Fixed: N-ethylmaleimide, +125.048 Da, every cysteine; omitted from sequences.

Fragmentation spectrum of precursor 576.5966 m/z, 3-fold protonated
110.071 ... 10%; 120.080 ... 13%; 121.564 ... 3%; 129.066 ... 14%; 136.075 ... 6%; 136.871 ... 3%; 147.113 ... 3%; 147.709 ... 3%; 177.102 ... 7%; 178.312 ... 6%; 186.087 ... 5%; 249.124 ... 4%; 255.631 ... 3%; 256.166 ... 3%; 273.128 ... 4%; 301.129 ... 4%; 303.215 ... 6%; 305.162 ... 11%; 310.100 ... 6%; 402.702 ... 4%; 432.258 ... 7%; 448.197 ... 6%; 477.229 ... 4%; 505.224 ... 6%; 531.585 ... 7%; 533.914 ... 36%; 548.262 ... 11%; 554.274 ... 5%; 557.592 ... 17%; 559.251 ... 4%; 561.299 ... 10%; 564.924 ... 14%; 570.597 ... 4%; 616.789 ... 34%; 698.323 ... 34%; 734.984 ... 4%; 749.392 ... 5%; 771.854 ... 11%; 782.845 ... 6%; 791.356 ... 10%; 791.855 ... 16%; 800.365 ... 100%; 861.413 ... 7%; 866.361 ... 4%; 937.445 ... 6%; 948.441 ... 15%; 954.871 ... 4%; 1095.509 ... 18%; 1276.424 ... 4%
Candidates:
* GAGFYHFSGNEEERK (0.99)
Modified residues: none
Elemental formula: C76H106N22O25
Precursor mass error: -1.1 ppm
Intensity explained: 77%
Peak assignments:
imm H 110.071
imm F 120.080
b2 129.066
imm Y 136.075
y1 147.113
b3 186.087
internal YH 301.129
y2 303.215
y6^2 402.702
y3 432.258
internal FYH 448.197
internal GFYH 505.224
y13^3 533.914
y9^2 548.262
y14^3 557.592
y4 561.299
prec-18^3 570.597
y10^2 616.789
y11^2 698.323
y12^2 771.854
y13-18^2 791.356
y13-17^2 791.855
y13^2 800.365
y7 861.413
y8 948.441
y9 1095.509

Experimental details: Species listed for the study: Yarrowia lipolytica and Rhodotorula toruloides. Experimental condition: strain: IFO0880; material: cells; method: label-free data-dependent acquisition, Orbitrap Fusion Lumos. Enzyme used for proteolysis: trypsin. The experiment used HCD for fragmentation.